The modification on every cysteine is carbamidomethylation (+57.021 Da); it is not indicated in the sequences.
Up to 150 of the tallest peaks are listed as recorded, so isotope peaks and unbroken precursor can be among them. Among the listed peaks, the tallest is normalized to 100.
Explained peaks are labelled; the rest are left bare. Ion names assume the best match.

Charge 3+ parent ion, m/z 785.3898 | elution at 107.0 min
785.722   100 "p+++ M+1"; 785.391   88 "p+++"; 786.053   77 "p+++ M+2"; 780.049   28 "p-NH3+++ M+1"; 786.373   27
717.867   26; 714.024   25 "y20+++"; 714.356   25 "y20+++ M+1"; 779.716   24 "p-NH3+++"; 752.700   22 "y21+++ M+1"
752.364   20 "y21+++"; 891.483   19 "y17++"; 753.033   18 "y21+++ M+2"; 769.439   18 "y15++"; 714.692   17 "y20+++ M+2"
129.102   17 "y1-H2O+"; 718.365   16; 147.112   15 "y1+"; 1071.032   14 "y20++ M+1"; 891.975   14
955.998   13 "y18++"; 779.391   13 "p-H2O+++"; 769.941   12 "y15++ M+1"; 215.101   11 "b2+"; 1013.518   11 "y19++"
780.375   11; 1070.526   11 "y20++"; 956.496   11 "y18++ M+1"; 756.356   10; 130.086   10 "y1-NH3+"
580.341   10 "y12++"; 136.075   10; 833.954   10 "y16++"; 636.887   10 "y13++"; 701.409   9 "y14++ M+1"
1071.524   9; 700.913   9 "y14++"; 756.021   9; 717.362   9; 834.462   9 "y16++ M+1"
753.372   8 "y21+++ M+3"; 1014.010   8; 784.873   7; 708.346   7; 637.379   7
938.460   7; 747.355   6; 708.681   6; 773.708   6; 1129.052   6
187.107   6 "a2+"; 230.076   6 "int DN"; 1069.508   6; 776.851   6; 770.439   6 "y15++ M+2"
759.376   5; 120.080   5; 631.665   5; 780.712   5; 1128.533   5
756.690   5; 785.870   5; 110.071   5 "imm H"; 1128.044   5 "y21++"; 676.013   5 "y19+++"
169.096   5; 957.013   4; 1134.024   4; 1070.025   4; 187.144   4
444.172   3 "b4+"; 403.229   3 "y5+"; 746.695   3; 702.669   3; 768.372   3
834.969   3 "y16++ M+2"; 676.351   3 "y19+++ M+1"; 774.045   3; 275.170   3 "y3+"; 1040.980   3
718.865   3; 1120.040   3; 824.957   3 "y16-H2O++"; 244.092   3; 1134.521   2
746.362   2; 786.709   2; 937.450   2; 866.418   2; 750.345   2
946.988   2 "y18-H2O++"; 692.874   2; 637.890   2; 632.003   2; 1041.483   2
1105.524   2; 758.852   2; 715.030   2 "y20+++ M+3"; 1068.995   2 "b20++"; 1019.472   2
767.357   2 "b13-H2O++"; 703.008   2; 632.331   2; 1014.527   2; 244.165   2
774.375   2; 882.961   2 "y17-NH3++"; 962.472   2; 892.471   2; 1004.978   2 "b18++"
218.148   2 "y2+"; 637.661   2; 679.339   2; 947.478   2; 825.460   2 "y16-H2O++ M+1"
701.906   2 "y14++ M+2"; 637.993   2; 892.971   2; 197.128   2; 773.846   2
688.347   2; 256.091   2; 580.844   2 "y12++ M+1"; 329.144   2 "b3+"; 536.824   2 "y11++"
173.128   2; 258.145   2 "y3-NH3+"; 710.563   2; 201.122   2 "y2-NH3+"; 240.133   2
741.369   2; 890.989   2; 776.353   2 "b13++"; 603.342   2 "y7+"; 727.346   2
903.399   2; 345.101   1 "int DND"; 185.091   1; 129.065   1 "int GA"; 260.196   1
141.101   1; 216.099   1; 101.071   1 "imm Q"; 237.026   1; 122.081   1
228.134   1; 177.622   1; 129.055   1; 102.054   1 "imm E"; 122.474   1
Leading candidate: VDNDEN[Deamidated]EHQLSLRTVSLGAGAK
Confidence: very strong
Not ruled out: nothing close
Elemental formula: C97H160N30O38; Mass error: -1.4 ppm; Observed mass: 2353.148 Da; Residues whose order the peaks leave open: L12-R13, T14-V15, S16-L17

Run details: Sample origin: Homo sapiens. Sample details: material: colorectal tissue, microdissected cells (FFPE); clinical group: adenoma. Enzymatic digestion was performed using trypsin. Fragmentation method: HCD.